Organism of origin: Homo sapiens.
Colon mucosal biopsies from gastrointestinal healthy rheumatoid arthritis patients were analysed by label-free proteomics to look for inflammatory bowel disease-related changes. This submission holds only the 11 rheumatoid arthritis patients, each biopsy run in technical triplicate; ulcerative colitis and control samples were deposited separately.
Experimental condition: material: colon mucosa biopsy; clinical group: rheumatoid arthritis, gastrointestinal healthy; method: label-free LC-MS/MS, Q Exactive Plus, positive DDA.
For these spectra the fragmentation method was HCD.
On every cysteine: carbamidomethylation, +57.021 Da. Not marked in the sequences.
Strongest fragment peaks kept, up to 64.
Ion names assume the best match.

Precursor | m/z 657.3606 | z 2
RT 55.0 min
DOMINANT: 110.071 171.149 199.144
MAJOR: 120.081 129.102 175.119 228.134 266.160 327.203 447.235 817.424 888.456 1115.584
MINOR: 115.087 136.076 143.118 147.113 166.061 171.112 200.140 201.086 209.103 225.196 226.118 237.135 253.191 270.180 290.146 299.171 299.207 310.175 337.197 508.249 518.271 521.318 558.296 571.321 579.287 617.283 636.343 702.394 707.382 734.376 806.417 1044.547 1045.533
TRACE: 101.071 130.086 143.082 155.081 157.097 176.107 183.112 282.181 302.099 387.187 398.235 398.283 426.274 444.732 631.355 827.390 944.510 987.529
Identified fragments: y2 +KY = 310.175 | y3 +H = 447.235 | y4 +A = 518.271 | y5 +L = 631.355 | y6 +A = 702.394 | y7 +N[Deamidated] = 817.424 | y8 +A = 888.456 | y8++ = 444.732 | y9 +V = 987.529 | y10 +G = 1044.547 | y11 +A = 1115.584 | y11++ = 558.296 | b2 +VV = 199.144 | b3 +A = 270.180 | b4 +G = 327.203 | b5 +V = 426.274 | a2 = 171.149 | a4 = 299.207 | internal-GV-CO = 129.102 | internal-VA-CO = 143.118 | internal-GV = 157.097 | internal-VA = 171.112 | internal-AH = 209.103 | internal-VAG = 228.134 | internal-HK = 266.160 | internal-AGVA = 299.171 | internal-AHK = 337.197 | immonium H = 110.071 | immonium Y = 136.076
Peptide matches:
1. VVAGVAN[Deamidated]ALAHKY: 90%
Monoisotopic mass: 1312.7139 Da
Error: -5.5 ppm
Cleavages seen: 10 of 12